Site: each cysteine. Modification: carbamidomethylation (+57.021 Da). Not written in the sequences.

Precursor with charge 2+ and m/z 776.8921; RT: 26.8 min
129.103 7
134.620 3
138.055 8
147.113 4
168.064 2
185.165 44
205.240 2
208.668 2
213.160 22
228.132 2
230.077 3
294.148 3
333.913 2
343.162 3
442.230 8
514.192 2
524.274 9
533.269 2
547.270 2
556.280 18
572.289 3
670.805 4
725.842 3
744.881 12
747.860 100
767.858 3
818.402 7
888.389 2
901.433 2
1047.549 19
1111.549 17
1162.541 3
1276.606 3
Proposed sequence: VINDPSYKENVM[Oxidation]K
Probability: 90%
Modified residues: oxidation on M12; Elemental formula: C67H109N17O23S; Precursor error: +6.0 ppm; Backbone bonds with an ion: 4 of 12; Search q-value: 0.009; Observed mass: 1551.770 Da
Fragment assignments:
129.103 7 y1-H2O+
134.620 3 n/a
138.055 8 n/a
147.113 4 y1+
168.064 2 n/a
185.165 44 a2+
205.240 2 n/a
208.668 2 n/a
213.160 22 b2+
228.132 2 n/a
230.077 3 n/a
294.148 3 y2+
333.913 2 n/a
343.162 3 internal IND
442.230 8 b4+
514.192 2 n/a
524.274 9 y9-CH4SO++
533.269 2 n/a
547.270 2 y9-H2O++
556.280 18 y9++
572.289 3 n/a
670.805 4 y11++
725.842 3 n/a
744.881 12 n/a
747.860 100 n/a
767.858 3 n/a
818.402 7 n/a
888.389 2 n/a
901.433 2 n/a
1047.549 19 y9-CH4SO+
1111.549 17 y9+
1162.541 3 n/a
1276.606 3 n/a

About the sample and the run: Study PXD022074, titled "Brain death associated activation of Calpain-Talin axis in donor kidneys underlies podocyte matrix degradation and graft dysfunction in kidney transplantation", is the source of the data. Organism of origin: Homo sapiens. Recorded for this sample: run type: fraction series; material: kidney cortex biopsy, pooled; fraction: gel slice 13. Peptides were produced with trypsin as the protease. Mass spectrometer used: Q Exactive HF.